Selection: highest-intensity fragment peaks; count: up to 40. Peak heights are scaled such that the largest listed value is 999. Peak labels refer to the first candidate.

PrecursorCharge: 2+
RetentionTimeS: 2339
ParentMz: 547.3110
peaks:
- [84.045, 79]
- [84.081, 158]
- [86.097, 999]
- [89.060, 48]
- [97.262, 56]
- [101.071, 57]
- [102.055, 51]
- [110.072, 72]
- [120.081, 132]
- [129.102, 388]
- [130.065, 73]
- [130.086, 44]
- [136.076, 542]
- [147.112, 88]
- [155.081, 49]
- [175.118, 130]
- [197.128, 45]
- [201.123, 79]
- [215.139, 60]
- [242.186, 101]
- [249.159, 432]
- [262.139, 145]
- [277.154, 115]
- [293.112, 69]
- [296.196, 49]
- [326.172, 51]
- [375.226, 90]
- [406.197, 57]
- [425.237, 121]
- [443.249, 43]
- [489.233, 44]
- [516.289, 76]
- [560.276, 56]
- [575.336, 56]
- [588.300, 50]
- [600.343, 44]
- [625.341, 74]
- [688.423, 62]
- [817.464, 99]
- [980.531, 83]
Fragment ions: y2 +KD = 262.139; y3 +L = 375.226; y5 +TV = 575.336; y6 +L = 688.423; y7 +E = 817.464; y8 +Y = 980.531; b2 +IY = 277.154; b3 +E = 406.197; a2 = 249.159; internal-LT-H2O = 197.128; internal-TV = 201.123; internal-LT = 215.139; internal-LK = 242.186; internal-YE = 293.112; internal-ELTV = 443.249; Imm-E-H2O = 84.045; Imm-K-NH3 = 84.081; Imm-L/I = 86.097; Imm-E = 102.055; Imm-Y = 136.076
Rank 1: IYELTVLKD 99%
Calculated mass: 1092.6067 Da; Mass error: +0.7 ppm; Share of listed intensity explained: 66%; Observed mass: 1092.607 Da

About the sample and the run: Organism(s): Homo sapiens. Sample conditions: method: Orbitrap Fusion Lumos, label-free. Digestion was done with trypsin. The spectra were recorded with HCD fragmentation.